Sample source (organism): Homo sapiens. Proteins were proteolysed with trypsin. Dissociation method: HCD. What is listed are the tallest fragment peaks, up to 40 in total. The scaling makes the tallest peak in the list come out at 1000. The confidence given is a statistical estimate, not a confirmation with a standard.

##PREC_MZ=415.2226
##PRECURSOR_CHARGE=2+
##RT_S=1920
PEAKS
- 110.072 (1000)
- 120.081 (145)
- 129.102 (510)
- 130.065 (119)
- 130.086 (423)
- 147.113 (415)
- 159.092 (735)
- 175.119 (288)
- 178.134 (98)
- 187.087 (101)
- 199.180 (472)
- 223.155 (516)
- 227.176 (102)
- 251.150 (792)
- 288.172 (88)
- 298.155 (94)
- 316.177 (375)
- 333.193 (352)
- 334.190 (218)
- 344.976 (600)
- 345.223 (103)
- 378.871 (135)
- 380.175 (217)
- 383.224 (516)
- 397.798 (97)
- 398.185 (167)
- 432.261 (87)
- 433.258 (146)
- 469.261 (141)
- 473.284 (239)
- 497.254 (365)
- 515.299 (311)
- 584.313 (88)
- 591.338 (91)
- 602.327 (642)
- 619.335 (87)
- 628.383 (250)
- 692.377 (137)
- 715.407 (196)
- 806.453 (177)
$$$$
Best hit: HLM[Oxidation]VWK, very strong, 99%
Formula: C39H60N10O8S
Precursor error: -1.2 ppm
Explained intensity: 63%
Bond coverage: 5 of 5
Source protein: GPI ethanolamine phosphate transferase 3, catalytic subunit (PIGO, Q8TEQ8)
Neutral mass: 828.431 Da
Residues whose order the peaks leave open: none
Ions assigned:
110.072,imm H
129.102,y1-H2O
130.086,y1-NH3
147.113,y1
159.092,imm W
223.155,a2
251.150,b2
333.193,y2
334.190,b3-CH4SO
380.175,b3-H2O
383.224,precursor-CH4SO++
398.185,b3
432.261,y3
433.258,b4-CH4SO
469.261,a4
497.254,b4
515.299,y4-CH4SO
619.335,b5-CH4SO
628.383,y5-CH4SO
692.377,y5